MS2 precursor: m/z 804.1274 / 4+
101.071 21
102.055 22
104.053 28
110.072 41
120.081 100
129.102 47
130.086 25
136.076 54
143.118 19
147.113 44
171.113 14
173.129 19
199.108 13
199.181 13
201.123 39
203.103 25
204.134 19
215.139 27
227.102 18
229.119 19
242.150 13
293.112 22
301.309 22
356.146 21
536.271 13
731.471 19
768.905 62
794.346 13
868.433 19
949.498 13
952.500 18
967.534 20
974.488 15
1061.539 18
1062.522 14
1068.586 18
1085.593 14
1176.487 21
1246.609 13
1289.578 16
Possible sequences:
1) ESESCDCLQGFQLTHSLGGGTGSGMGTLLISK (low)
Precursor neutral mass: 3212.480 Da
Fragment matches:
* 120.081 = immonium F
* 129.102 = y(1)-H2O
* 147.113 = y(1)
* 110.072 = immonium H
* 104.053 = immonium M
* 130.086 = y(1)-NH3
* 102.055 = a(1)
* 101.071 = immonium Q
* 1176.487 = b(24)++
* 731.471 = y(7)

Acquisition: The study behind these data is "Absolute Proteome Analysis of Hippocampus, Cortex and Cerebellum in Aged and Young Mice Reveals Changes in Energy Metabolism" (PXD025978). The sample comes from Mus musculus. Sample conditions: strain: C57BL/10J; extract: SDS lysate, MED FASP LysC and trypsin digest. Cleavage enzyme: trypsin. Peptides were fragmented with HCD and the spectra were recorded on Q Exactive HF.